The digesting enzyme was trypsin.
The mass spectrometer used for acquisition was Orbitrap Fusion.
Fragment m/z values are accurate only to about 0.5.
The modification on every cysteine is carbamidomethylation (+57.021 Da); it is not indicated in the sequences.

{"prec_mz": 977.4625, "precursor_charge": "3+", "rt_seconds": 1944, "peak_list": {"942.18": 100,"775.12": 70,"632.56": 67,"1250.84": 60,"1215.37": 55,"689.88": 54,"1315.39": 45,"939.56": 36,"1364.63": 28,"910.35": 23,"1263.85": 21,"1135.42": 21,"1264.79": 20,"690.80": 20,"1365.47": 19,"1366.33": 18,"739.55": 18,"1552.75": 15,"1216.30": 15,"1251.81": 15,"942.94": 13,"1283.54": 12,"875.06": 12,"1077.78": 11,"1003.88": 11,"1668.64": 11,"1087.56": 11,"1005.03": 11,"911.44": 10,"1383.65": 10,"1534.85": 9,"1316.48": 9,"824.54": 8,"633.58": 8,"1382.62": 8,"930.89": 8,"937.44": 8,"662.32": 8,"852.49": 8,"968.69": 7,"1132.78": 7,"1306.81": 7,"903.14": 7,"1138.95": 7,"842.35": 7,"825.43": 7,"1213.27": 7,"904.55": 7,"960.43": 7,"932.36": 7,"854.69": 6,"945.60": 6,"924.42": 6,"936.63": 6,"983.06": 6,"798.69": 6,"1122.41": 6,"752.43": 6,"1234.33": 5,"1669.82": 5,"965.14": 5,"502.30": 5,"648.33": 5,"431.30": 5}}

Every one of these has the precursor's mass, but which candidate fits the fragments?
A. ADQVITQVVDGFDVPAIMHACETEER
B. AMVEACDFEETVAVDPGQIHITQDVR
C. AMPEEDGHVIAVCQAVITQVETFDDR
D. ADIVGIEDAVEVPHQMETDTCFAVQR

Answer: B (AMVEACDFEETVAVDPGQIHITQDVR). Tally of matched b and y ions: 2 for A, 22 for B, 7 for C and 5 for D.

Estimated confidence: very strong, 99%
Ion assignments: {"431.30": "b4+", "502.30": "b5+", "632.56": "y11++", "662.32": "b6+", "689.88": "y12++", "739.55": "y13++", "775.12": "y14++", "824.54": "y15++", "875.06": "y16++", "910.35": "y24+++", "924.42": "b8+", "930.89": "y17-H2O++ or y17-NH3++", "939.56": "y17++", "1003.88": "y18++", "1077.78": "y19++", "1135.42": "y20++", "1215.37": "y21++", "1250.84": "y22++", "1263.85": "y11+", "1264.79": "y11+ 13C", "1283.54": "b11+", "1315.39": "y23++", "1364.63": "b12-H2O+ or y24++", "1382.62": "b12+", "1552.75": "b14+"}